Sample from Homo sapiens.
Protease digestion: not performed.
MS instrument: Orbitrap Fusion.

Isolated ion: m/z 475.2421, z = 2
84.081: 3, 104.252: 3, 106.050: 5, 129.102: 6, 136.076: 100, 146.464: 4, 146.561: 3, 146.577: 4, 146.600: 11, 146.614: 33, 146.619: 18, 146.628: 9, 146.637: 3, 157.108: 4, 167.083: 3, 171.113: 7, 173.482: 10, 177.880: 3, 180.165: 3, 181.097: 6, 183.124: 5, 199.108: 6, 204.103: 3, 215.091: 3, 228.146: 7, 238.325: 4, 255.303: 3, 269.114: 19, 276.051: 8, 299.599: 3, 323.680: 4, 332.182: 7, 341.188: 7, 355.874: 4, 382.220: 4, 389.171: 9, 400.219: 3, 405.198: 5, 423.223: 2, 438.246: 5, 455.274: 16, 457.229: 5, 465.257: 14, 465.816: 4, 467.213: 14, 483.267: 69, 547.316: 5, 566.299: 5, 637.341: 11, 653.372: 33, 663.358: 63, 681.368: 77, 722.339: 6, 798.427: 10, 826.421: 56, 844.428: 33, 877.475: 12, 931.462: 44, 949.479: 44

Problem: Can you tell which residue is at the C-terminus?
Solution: Serine, i.e. S.

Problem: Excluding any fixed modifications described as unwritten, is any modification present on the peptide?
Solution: No, none.

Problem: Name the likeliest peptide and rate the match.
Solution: RAPGTPTYS 99%

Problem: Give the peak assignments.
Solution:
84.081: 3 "unassigned", 104.252: 3 "unassigned", 106.050: 5 "y(1)", 129.102: 6 "unassigned", 136.076: 100 "imm. Y", 146.464: 4 "unassigned", 146.561: 3 "unassigned", 146.577: 4 "unassigned", 146.600: 11 "unassigned", 146.614: 33 "unassigned", 146.619: 18 "unassigned", 146.628: 9 "unassigned", 146.637: 3 "unassigned", 157.108: 4 "unassigned", 167.083: 3 "unassigned", 171.113: 7 "int(TP-28)", 173.482: 10 "unassigned", 177.880: 3 "unassigned", 180.165: 3 "unassigned", 181.097: 6 "int(TP-18)", 183.124: 5 "unassigned", 199.108: 6 "int(TP)", 204.103: 3 "unassigned", 215.091: 3 "unassigned", 228.146: 7 "b(2)", 238.325: 4 "unassigned", 255.303: 3 "unassigned", 269.114: 19 "y(2)", 276.051: 8 "unassigned", 299.599: 3 "unassigned", 323.680: 4 "unassigned", 332.182: 7 "b(7)-18^2", 341.188: 7 "b(7)^2", 355.874: 4 "unassigned", 382.220: 4 "b(4)", 389.171: 9 "unassigned", 400.219: 3 "unassigned", 405.198: 5 "unassigned", 423.223: 2 "unassigned", 438.246: 5 "unassigned", 455.274: 16 "a(5)", 457.229: 5 "unassigned", 465.257: 14 "b(5)-18", 465.816: 4 "unassigned", 467.213: 14 "y(4)", 483.267: 69 "b(5)", 547.316: 5 "unassigned", 566.299: 5 "unassigned", 637.341: 11 "unassigned", 653.372: 33 "a(7)", 663.358: 63 "b(7)-18", 681.368: 77 "b(7)", 722.339: 6 "y(7)", 798.427: 10 "unassigned", 826.421: 56 "b(8)-18", 844.428: 33 "b(8)", 877.475: 12 "unassigned", 931.462: 44 "unassigned", 949.479: 44 "p"